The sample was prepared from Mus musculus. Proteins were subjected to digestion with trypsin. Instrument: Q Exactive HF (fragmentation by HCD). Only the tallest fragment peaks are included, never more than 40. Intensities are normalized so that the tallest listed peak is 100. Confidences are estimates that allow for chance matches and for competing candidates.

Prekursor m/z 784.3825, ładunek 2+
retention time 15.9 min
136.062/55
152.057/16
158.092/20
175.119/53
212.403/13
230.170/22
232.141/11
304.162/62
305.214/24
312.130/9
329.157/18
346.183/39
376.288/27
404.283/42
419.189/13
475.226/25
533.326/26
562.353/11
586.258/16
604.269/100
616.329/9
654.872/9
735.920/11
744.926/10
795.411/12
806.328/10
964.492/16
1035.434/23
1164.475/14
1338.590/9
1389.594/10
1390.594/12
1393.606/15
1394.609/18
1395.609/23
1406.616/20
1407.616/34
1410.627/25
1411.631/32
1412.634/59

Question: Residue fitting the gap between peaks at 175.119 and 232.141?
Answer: The separation is 57.022, consistent with glycine (G) at residue mass 57.021.

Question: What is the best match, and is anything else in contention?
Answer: [TMTpro]-VETQSDEENGR
ID confidence: 0.99
Runners-up: none in contention

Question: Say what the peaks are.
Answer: [(604.269, "y5"), (175.119, "y1"), (404.283, "b1"), (346.183, "y3"), (376.288, "a1"), (533.326, "b2"), (475.226, "y4"), (305.214, "tag ion"), (1035.434, "y9"), (158.092, "y1-NH3"), (329.157, "y3-NH3"), (964.492, "b6"), (586.258, "y5-H2O"), (1164.475, "y10"), (232.141, "y2"), (806.328, "y7")]

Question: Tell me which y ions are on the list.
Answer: y1, y2, y3, y4, y5, y7, y9 and y10.

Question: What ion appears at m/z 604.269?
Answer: The signal at m/z 604.269 is annotated y5: the last 5 residues (EENGR), charge 1+.

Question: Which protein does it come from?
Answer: DNA-binding protein Ikaros (Ikzf1, Q03267), residues 59 to 69.